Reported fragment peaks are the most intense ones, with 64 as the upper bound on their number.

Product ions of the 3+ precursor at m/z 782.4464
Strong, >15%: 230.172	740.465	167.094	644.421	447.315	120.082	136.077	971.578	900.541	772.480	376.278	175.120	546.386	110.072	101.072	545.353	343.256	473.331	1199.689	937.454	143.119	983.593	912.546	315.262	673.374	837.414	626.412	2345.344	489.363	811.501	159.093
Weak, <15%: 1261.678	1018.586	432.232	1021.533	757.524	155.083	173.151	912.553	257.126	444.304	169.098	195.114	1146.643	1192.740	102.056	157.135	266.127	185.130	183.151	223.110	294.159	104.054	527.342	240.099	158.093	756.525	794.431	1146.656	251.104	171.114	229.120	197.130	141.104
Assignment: [TMT6plex]-ITTVQQAIDYATAH[Carbamidomethyl]VK[TMT6plex]A
Confidence: 0.90
Close rivals: none found
PTMs: a TMT 6/10/11-plex tag on the N-terminus, carbamidomethylation on H14 and a TMT 6/10/11-plex tag on K16; Formula: C99[13C]8H175N25[15N]2O31; Precursor error: +0.7 ppm; Matched intensity: 62%; Backbone bonds with an ion: 15 of 16; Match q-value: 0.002; Protein's organism: Cupriavidus necator; Stretches of unproven order: K16-A17
Peak assignments: 101.072 imm(Q), 110.072 imm(H), 136.077 imm(Y), 157.135 internal AI-28, 185.130 internal AI, 229.120 internal ID, 230.172 intact tag, 257.126 internal QQ, 266.127 internal AH[Carbamidomethyl], 294.159 internal H[Carbamidomethyl]V, 315.262 a1, 343.256 b1, 444.304 b2, 447.315 y2, 527.342 b3-18, 545.353 b3, 546.386 y3, 626.412 b4-18, 644.421 b4, 740.465 y4, 772.480 b5, 811.501 y5, 900.541 b6, 912.546 y6, 971.578 b7, 983.593 y7, 1146.643 y8, 1199.689 b9, 1261.678 y9, 2345.344 prec

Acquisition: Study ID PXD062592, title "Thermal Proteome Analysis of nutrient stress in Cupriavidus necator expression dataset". Origin (species): Cupriavidus necator H16. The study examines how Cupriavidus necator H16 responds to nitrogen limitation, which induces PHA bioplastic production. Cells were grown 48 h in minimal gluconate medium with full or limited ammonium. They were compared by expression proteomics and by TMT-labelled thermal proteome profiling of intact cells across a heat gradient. Peptides were produced with trypsin as the protease. Source instrument: Q Exactive. Fragment m/z values are singly charged equivalents where a charge could be assigned, and as recorded otherwise.